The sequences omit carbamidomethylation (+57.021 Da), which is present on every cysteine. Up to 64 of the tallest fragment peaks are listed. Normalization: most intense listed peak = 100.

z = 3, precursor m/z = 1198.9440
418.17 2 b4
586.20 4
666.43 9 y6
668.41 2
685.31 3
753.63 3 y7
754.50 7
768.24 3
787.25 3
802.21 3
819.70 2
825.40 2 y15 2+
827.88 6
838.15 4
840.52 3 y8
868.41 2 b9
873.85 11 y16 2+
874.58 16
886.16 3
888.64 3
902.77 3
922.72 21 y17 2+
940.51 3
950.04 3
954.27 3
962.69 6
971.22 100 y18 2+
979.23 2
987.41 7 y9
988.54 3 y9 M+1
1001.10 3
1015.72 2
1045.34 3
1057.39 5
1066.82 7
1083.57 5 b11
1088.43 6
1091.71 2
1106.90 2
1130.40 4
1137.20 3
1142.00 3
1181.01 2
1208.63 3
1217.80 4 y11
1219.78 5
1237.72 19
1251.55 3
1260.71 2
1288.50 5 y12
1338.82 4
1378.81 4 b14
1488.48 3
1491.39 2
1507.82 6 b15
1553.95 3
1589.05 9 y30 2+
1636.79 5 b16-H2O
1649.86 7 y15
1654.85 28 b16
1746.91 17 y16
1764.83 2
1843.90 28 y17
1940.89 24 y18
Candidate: TSQTPPAANKSPVVEFPPPPTYAETFSSPPPVTR, 0.99
Elemental formula: C164H248N40O51; Explained intensity: 65%; Protein match: Synaptopodin (SYNPO, A0A6J0UP34); Residues: 507-540; Taxon: Pogona vitticeps; Measured neutral mass: 3593.810 Da; Order not fixed by the main ion series: T1-T4, P5-N9, K10-S11, P12-V14, P20-Y22, E24-T25, P29-R34

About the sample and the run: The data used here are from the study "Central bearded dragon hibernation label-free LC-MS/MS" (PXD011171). The material is from Pogona vitticeps. The sample was digested using trypsin. For these measurements the instrument was Orbitrap Fusion Lumos. Expect fragment mass errors of up to 0.5 m/z.